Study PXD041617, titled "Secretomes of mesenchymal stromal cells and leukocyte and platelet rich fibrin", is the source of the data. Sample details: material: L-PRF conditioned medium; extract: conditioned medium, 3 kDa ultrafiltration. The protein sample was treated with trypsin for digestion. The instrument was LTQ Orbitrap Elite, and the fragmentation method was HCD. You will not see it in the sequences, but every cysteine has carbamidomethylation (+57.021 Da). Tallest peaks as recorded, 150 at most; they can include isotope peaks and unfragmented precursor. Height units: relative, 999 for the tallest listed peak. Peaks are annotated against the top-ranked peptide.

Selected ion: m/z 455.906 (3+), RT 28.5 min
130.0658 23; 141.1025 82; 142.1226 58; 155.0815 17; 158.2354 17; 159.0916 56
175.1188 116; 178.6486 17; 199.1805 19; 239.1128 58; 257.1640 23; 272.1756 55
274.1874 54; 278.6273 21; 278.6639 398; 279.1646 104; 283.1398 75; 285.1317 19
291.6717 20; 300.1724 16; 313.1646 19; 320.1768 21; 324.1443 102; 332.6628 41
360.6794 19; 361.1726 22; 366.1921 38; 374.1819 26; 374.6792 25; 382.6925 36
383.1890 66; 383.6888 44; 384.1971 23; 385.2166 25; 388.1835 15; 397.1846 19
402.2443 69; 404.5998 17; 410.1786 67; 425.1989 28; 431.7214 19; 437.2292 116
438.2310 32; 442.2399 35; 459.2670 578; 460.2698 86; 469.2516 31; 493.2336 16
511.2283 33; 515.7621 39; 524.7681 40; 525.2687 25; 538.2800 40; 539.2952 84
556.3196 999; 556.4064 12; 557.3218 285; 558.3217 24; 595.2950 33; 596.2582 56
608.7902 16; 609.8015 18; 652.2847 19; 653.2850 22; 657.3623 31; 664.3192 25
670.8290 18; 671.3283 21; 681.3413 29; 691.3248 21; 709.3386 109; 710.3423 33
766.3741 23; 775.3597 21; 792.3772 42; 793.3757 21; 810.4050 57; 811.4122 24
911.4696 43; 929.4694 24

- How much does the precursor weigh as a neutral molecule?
  (m/z − 1.00728) × 3 = 1364.696 Da.

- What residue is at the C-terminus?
  R (arginine).

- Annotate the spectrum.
  internal PG at 155.0815, imm W at 159.0916, y1 at 175.1188, internal HT at 239.1128, y2-NH3 at 257.1640, a2 at 272.1756, y2 at 274.1874, y5(2+) at 278.6639, y5(2+) 13C at 279.1646, internal PGQ at 283.1398, b2 at 300.1724, y6-H2O(2+) at 320.1768, internal WH at 324.1443, y3-NH3 at 385.2166, b7-NH3(2+) at 397.1846, y3 at 402.2443, internal HTGN at 410.1786, b3 at 437.2292, b3 13C at 438.2310, y4-NH3 at 442.2399, y4 at 459.2670, y4 13C at 460.2698, y10-H2O(2+) at 524.7681, y10-H2O(2+) 13C at 525.2687, b4 at 538.2800, y5-NH3 at 539.2952, y5 at 556.3196, y5 13C at 557.3218, y5 13C2 at 558.3217, b5 at 595.2950, y6 at 657.3623, a6 at 681.3413, b6-H2O at 691.3248, b6 at 709.3386, b6 13C at 710.3423, b7-H2O at 792.3772, b7-H2O 13C at 793.3757, b7 at 810.4050, b7 13C at 811.4122, y9-H2O at 911.4696, y9 at 929.4694

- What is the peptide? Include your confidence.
  LWHTGNTPGQVR 0.99

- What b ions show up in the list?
  b2, b3, b4, b5, b6 and b7.

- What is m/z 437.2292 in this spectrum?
  Identity of m/z 437.2292: b3 - the first 3 residues (LWH), charge 1+.

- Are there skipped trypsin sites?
  It has none.

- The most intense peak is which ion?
  Identity of m/z 556.3196: y5 - the last 5 residues (PGQVR), charge 1+.